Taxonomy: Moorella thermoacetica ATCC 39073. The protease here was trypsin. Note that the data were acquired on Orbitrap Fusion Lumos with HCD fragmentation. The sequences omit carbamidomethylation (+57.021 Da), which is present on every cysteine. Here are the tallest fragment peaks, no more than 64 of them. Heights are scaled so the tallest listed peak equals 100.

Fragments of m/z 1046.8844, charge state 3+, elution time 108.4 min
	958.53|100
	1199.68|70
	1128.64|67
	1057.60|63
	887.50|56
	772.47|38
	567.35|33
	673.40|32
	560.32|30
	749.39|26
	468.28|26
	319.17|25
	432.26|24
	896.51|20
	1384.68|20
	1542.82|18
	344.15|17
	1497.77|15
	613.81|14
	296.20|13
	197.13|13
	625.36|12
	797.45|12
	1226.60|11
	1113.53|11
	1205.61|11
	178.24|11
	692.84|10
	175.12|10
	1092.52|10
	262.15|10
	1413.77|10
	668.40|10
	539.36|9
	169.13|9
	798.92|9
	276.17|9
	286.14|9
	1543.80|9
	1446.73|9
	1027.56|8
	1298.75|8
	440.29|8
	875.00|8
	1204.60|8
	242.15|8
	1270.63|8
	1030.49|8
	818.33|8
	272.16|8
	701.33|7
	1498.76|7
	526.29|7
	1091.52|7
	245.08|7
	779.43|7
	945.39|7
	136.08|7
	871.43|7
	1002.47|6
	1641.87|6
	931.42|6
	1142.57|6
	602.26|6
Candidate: TGLPVVTEVMDQNLVEDVAAVADVLQIGSR
Probability: 99%
Lower-ranked matches: none in contention
Formula: C135H228N36O47S; Theoretical neutral mass: 3137.6278 Da; Mass error: +1.1 ppm; Share of listed intensity explained: 77%; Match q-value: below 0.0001; Source protein: 3-deoxy-D-arabinoheptulosonate-7-phosphate synthase (Moth_1335, Q2RIU1); Residues: 157-186; Observed mass: 3137.631 Da; Residues whose order the peaks leave open: T1-L3, P4-V5, M10-D11
Explained peaks: {"PV-CO internal": 169.13, "y1": 175.12, "PV internal": 197.13, "LQ internal": 242.15, "ED internal": 245.08, "y2": 262.15, "b3": 272.16, "DVA internal": 286.14, "PVV internal": 296.20, "y3": 319.17, "VED internal": 344.15, "y4": 432.26, "a5": 440.29, "b5": 468.28, "PVVTE internal": 526.29, "a6": 539.36, "y5": 560.32, "b6": 567.35, "PVVTEV internal": 625.36, "b7": 668.40, "y6": 673.40, "y7": 772.47, "b8-H2O": 779.43, "b8": 797.45, "y8": 887.50, "b9": 896.51, "y9": 958.53, "y10": 1057.60, "y11": 1128.64, "b11": 1142.57, "y12": 1199.68, "b12": 1270.63, "y13": 1298.75, "b13": 1384.68, "y14": 1413.77, "b14": 1497.77, "y15": 1542.82}